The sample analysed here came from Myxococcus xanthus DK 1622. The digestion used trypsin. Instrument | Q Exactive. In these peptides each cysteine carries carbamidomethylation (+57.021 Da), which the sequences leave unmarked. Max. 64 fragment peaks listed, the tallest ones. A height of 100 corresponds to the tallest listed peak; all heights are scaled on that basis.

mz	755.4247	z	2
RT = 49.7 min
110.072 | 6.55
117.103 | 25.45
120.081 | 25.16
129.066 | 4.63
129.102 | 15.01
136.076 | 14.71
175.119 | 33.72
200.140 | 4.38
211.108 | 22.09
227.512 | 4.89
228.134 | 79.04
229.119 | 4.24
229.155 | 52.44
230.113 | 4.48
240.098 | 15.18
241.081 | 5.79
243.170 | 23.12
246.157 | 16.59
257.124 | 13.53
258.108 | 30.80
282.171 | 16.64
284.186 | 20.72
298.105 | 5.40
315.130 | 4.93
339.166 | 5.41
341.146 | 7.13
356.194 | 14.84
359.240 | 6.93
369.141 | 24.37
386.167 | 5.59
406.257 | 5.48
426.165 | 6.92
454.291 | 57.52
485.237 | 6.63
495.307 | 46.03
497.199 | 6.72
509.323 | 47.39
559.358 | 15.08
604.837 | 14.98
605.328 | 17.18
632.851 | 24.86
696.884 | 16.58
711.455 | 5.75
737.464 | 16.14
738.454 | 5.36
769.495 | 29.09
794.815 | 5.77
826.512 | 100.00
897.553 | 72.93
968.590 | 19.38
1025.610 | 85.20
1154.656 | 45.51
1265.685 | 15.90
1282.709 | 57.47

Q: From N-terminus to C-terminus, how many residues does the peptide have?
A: It contains 15 residues.

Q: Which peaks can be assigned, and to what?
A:
  175.119 y1 +R
  246.157 y2 +A
  359.240 y3 +L
  559.358 y5 +SL
  769.495 y7 +PL
  826.512 y8 +G
  897.553 y9 +A
  968.590 y10 +A
  1025.610 y11 +G
  1154.656 y12 +E
  1282.709 y13 +Q
  228.134 b2 +VQ
  356.194 b3 +Q
  485.237 b4 +E
  1265.685 y13-NH3
  632.851 y13-H2O 2+
  696.884 y14-H2O 2+
  211.108 b2-NH3
  339.166 b3-NH3
  200.140 a2
  129.066 internal GA
  230.113 internal QE-CO
  240.098 internal QE-H2O
  257.124 internal QQ
  258.108 internal QE
  315.130 internal QEG
  386.167 internal QQE

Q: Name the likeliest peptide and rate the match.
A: VQQEGAAGPLSLLAR [99%]

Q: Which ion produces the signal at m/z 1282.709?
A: m/z 1282.709 is identified as y13, representing the last 13 residues (QEGAAGPLSLLAR), charge 1+.

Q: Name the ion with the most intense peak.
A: The signal at m/z 826.512 corresponds to y8, namely the last 8 residues (GPLSLLAR), charge 1+.

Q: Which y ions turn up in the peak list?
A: y1, y2, y3, y5, y7, y8, y9, y10, y11, y12 and y13.